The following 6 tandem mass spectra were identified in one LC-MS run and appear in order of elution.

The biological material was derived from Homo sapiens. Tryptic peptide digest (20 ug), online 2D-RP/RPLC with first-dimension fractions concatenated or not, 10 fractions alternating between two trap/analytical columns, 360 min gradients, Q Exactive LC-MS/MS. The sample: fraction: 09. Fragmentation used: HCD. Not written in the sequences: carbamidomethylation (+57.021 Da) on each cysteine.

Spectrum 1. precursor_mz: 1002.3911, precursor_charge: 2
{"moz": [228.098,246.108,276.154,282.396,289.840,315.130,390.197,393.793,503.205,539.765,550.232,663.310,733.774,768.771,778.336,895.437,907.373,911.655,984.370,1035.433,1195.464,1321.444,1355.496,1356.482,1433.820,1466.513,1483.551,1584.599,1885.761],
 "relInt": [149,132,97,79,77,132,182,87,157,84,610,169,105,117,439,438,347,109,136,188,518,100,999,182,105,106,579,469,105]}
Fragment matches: b3-H2O = 228.098, b3 = 246.108, y2 = 276.154, b4-H2O = 315.130, y3 = 390.197, b6-H2O = 503.205, y4 = 550.232, y5 = 663.310, y11-NH3++ = 733.774, y6 = 778.336, y7 = 907.373, y8 = 1035.433, y9 = 1195.464, y10 = 1355.496, y11-NH3 = 1466.513, y11 = 1483.551, y12 = 1584.599
Likeliest peptide: SGTSSTQCCQEDLCNEK
Probability: 99%

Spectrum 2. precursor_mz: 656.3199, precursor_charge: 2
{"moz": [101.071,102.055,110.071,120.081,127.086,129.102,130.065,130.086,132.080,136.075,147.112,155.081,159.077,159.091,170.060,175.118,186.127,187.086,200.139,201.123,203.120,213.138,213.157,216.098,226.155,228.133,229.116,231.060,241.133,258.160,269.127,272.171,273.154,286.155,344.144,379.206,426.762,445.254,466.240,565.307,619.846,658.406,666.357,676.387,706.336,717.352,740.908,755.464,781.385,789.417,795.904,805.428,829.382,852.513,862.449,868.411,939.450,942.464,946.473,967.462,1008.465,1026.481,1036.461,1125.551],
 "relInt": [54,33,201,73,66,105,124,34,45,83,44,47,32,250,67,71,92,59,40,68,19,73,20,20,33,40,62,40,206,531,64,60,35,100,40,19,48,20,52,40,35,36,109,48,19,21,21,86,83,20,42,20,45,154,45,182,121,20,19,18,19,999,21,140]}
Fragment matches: immonium F = 120.081, int SA = 159.077, immonium W = 159.091, y1 = 175.118, int TV = 201.123, a2 = 258.160, b2 = 286.155, y3 = 379.206, y4 = 466.240, y5 = 565.307, y6 = 666.357, y7 = 781.385, y8 = 868.411, y9 = 939.450, y10-H2O = 1008.465, y10 = 1026.481, y11 = 1125.551
Likeliest peptide: WVSASDTVSGFR
Probability: 99%

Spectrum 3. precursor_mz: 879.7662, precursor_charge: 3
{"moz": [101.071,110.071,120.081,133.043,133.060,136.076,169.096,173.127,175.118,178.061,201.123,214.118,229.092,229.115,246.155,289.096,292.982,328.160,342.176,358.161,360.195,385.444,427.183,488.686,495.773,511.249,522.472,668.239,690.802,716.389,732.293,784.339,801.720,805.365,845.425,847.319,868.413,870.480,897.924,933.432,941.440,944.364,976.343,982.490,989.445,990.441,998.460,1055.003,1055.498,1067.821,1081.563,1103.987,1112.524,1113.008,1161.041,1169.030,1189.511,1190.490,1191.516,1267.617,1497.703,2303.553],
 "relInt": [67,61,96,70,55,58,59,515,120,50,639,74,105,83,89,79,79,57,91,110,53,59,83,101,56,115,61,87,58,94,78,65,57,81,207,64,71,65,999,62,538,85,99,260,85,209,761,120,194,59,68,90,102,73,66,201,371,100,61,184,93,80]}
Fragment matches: immonium H = 110.071, int PA = 169.096, a2 = 173.127, y1 = 175.118, b2 = 201.123, int VN = 214.118, int NN = 229.092, int EV = 229.115, y2 = 246.155, int VNN = 328.160, int NNL = 342.176, int PAEE = 427.183, b5-NH3 = 511.249, y6 = 716.389, y14-NH3++ = 805.365, y7 = 845.425, y16++ = 897.924, y17++ = 941.440, y8 = 982.490, y18++ = 998.460, y19++ = 1055.003, y19++ 13C = 1055.498, y9 = 1081.563, y11 = 1267.617, y13 = 1497.703
Likeliest peptide: SLVNNLNSPAEETGEVHEEELVAR via the M+1 peak
Probability: 90%

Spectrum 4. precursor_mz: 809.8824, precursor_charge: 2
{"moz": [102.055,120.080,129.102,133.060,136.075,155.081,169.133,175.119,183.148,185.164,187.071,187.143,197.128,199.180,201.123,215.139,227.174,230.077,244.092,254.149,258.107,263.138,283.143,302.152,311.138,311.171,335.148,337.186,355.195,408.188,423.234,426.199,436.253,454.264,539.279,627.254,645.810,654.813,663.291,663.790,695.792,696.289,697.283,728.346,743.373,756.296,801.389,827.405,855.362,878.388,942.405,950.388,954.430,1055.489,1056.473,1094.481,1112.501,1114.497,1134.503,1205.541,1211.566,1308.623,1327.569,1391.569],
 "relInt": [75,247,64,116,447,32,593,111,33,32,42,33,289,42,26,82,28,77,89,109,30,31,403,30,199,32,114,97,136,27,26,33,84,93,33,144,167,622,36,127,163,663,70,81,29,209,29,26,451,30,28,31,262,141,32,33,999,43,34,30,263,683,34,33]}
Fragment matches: immonium E = 102.055, immonium F = 120.080, immonium Y = 136.075, int PV-CO = 169.133, y1 = 175.119, int PV = 197.128, int TV = 201.123, int PVG = 254.149, a2 = 283.143, b2 = 311.138, y2 = 335.148, int PVGT = 355.195, b3 = 408.188, int PVGTV = 454.264, y4 = 627.254, y11-H2O++ = 645.810, y11++ = 654.813, y12++ = 728.346, y5 = 756.296, y6 = 855.362, y7 = 954.430, y8 = 1055.489, y9-H2O = 1094.481, y9 = 1112.501, y10 = 1211.566, y11 = 1308.623
Likeliest peptide: YFPVGTVVEYECR
Probability: 99%

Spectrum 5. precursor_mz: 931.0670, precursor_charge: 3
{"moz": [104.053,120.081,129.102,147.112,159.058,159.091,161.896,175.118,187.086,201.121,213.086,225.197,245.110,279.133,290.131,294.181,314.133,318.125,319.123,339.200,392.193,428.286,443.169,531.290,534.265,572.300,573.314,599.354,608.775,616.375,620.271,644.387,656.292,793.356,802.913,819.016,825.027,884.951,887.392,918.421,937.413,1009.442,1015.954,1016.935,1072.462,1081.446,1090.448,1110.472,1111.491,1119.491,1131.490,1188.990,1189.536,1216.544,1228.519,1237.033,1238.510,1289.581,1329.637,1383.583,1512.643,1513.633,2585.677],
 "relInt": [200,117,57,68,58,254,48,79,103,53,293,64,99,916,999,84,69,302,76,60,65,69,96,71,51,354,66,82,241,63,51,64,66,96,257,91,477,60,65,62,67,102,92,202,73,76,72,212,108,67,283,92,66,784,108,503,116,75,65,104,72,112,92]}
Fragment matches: immonium M = 104.053, immonium F = 120.081, y1-H2O = 129.102, y1 = 147.112, immonium W = 159.091, a2 = 290.131, int PDT = 314.133, b2 = 318.125, y4 = 392.193, y7 = 793.356, y22+++ = 825.027, y9 = 1009.442, y18++ = 1015.954, y10 = 1110.472, b21++ = 1228.519, y22++ = 1237.033, y12 = 1383.583, y13 = 1512.643
Likeliest peptide: MWPDTEGTFNVECLTTDHYTGGMK via the M+1 peak
Probability: 90%

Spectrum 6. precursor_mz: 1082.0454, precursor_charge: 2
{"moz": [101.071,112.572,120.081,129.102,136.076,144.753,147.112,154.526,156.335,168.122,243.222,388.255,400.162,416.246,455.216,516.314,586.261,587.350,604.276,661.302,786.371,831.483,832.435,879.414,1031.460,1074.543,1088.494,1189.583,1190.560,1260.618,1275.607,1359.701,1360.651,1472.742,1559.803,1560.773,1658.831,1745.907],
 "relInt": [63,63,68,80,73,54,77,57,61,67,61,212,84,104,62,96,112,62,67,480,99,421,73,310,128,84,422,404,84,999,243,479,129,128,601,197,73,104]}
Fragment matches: a2 = 101.071, immonium F = 120.081, y1-H2O = 129.102, y1 = 147.112, y4 = 388.255, b5-H2O = 400.162, y5 = 516.314, b7-H2O = 586.261, y6 = 587.350, b7 = 604.276, b9-H2O = 786.371, y11 = 1189.583, y12 = 1260.618, y13 = 1359.701, y15 = 1559.803, y17 = 1745.907
Likeliest peptide: GAGTMSVSLVADENPFAQGALK
Probability: 99%